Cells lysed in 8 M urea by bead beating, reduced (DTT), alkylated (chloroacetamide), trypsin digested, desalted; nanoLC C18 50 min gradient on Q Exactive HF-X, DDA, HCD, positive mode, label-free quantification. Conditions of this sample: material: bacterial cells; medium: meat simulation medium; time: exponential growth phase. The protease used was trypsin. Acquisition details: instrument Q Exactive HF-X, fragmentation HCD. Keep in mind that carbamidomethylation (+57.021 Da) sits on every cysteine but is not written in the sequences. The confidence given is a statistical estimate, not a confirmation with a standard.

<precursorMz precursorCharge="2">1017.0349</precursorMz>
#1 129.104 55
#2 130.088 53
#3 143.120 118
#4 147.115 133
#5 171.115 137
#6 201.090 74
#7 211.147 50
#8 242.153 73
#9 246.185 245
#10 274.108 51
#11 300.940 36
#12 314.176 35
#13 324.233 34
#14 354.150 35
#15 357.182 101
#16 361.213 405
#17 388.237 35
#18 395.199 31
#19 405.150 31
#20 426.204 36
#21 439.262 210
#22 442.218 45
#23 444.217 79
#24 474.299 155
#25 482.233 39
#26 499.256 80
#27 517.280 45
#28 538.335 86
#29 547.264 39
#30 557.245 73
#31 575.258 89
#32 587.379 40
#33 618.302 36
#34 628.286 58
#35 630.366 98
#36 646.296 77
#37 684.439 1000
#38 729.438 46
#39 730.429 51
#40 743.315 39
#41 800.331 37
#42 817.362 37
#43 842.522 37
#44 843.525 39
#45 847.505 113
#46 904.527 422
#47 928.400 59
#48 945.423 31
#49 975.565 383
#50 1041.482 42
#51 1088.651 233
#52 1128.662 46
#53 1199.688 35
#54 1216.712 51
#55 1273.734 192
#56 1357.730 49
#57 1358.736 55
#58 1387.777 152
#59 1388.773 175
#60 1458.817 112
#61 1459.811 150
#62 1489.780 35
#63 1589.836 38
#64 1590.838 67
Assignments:
- 129.104: y1-18
- 130.088: y1-17
- 143.120: a2
- 147.115: y1
- 171.115: b2
- 211.147: int. PL
- 242.153: b3
- 246.185: y2
- 274.108: int. ADS
- 324.233: int. PLI
- 357.182: b4
- 361.213: y3
- 405.150: int. ADSM
- 426.204: b5-18
- 439.262: int. PLID
- 444.217: b5
- 474.299: y4
- 538.335: int. PLIDV
- 547.264: a6
- 557.245: b6-18
- 575.258: b6
- 587.379: y5
- 618.302: a7
- 628.286: b7-18
- 646.296: b7
- 684.439: y6
- 743.315: b8-17
- 800.331: b9-17
- 817.362: b9
- 847.505: y7
- 904.527: y8
- 928.400: b10-17
- 945.423: b10
- 975.565: y9
- 1041.482: b11-17
- 1088.651: y10
- 1199.688: y11-17
- 1216.712: y11
- 1273.734: y12
- 1387.777: y13
- 1388.773: y13 M+1
- 1458.817: y14
- 1459.811: y14 M+1
What it could be:
  GLADSMANGQLAGYPLIDVK [confident]
Modifications: none; Formula: C89H145N23O29S; Explained intensity: 85%; Bonds covered: 18 of 19; Protein: Elongation factor G (fusA, A0A1D2JVD7); Organism: Brochothrix thermosphacta
Another precursor seems to contribute: AEIETMNDGDILVLENVR, 2+, precursor 1016.02. Ions: b2 201.090, b3 314.176, y3 388.237, y4 517.280, y5 630.366, y6 729.438, y7 842.522